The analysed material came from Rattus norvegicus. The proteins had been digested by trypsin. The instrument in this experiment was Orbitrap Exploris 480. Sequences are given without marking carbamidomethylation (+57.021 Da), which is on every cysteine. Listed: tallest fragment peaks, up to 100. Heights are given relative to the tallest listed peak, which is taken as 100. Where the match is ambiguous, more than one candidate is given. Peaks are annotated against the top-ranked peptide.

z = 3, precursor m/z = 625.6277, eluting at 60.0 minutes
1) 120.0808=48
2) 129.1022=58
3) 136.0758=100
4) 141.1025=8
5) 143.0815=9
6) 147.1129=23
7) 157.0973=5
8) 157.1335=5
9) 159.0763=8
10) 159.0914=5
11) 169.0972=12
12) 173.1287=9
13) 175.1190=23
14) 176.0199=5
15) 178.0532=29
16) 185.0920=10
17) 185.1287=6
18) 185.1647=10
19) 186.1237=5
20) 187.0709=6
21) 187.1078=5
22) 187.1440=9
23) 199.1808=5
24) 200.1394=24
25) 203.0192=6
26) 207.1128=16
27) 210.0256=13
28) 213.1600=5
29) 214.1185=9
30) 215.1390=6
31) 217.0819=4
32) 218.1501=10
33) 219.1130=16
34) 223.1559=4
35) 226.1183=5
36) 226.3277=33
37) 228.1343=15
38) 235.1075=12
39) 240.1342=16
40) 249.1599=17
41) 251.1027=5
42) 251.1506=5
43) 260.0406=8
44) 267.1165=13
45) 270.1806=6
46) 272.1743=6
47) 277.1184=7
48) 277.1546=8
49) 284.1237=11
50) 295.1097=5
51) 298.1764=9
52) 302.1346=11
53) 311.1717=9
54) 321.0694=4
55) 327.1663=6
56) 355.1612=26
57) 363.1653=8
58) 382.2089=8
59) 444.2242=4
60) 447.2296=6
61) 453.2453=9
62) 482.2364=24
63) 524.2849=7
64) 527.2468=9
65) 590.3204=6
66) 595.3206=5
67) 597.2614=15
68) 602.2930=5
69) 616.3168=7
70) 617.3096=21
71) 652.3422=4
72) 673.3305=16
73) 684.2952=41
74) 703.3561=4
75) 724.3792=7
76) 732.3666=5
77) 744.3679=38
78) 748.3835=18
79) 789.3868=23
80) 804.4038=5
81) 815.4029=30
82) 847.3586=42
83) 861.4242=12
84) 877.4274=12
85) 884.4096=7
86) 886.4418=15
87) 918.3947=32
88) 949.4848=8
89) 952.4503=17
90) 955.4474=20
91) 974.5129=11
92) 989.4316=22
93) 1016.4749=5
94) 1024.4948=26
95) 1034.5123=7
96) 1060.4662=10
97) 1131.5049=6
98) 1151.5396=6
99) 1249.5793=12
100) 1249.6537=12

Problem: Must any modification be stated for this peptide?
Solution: No modification to report.

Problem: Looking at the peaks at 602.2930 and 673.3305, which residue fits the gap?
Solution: Peak-to-peak difference 71.0375; matches alanine (A), residue mass 71.0371.

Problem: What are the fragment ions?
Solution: [(136.0758, "Y immonium"), (175.1190, "y1"), (207.1128, "a2"), (214.1185, "int. AAA"), (235.1075, "b2"), (240.1342, "int. PAA"), (311.1717, "int. PAAA"), (363.1653, "b3"), (382.2089, "int. PAAAA"), (453.2453, "int. PAAAAA"), (482.2364, "y4"), (597.2614, "y5"), (602.2930, "b6"), (673.3305, "b7"), (684.2952, "y6"), (744.3679, "b8"), (815.4029, "b9"), (847.3586, "y7"), (886.4418, "b10"), (918.3947, "y8"), (989.4316, "y9"), (1060.4662, "y10"), (1131.5049, "y11")]

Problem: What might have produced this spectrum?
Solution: YAQPAAAAAAAAYSDSYGR
Certainty: 0.99
Other candidates: -

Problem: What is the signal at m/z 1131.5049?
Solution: The ion y11 gives the peak at m/z 1131.5049; it corresponds to the last 11 residues (AAAAYSDSYGR), charge 1+.

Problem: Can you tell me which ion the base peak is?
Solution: The identity of the m/z 136.0758 peak is Y immonium: the immonium ion of tyrosine.

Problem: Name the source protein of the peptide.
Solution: RNA binding protein fox-1 homolog (Rbfox3, A6HL63), residues 320 to 338.